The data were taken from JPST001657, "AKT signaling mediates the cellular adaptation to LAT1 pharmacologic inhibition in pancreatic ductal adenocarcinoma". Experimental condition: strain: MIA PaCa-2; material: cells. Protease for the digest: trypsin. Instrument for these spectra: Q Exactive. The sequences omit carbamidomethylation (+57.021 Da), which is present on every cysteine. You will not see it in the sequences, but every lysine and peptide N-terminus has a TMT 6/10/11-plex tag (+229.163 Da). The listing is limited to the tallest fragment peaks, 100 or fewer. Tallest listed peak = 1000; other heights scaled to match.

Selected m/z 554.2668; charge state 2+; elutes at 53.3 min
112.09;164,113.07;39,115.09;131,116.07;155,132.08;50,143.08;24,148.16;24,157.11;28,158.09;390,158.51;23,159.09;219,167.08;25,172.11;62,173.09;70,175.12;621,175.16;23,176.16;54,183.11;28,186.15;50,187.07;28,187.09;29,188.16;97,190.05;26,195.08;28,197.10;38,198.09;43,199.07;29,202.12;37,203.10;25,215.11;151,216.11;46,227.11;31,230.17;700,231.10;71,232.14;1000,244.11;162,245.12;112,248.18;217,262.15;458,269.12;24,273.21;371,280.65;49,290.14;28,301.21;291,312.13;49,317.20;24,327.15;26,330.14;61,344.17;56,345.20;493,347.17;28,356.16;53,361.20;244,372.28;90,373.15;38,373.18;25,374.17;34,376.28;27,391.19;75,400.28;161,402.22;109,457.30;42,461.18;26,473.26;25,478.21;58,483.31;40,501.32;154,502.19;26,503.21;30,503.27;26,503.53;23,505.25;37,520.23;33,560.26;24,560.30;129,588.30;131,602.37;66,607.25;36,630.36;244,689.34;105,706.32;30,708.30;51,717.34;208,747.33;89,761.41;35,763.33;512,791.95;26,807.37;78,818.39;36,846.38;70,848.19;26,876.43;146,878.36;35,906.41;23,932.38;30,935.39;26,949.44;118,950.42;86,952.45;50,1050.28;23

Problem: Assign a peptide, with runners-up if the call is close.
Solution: N(deam)GWEESR
Confidence: 99%
Also possible: none close

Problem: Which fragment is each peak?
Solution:
| m/z | ion |
|---|---|
| 112.09 | imm. R-NH3 |
| 157.11 | y1-H2O |
| 158.09 | y1-NH3 |
| 159.09 | imm. W |
| 175.12 | y1 |
| 230.17 | whole tag |
| 245.12 | y2-NH3 |
| 262.15 | y2 |
| 317.20 | a1 |
| 345.20 | b1 |
| 373.15 | int(GWE) |
| 373.18 | y3-H2O |
| 374.17 | y3-NH3 |
| 391.19 | y3 |
| 402.22 | b2 |
| 502.19 | int(GWEE) |
| 503.21 | y4-NH3 |
| 520.23 | y4 |
| 560.30 | a3 |
| 588.30 | b3 |
| 689.34 | a4 |
| 706.32 | y5 |
| 717.34 | b4 |
| 763.33 | y6 |
| 818.39 | a5 |
| 846.38 | b5 |

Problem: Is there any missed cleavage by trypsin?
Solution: The peptide contains none.

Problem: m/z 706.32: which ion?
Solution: That peak, m/z 706.32, is y5: the last 5 residues (WEESR), charge 1+.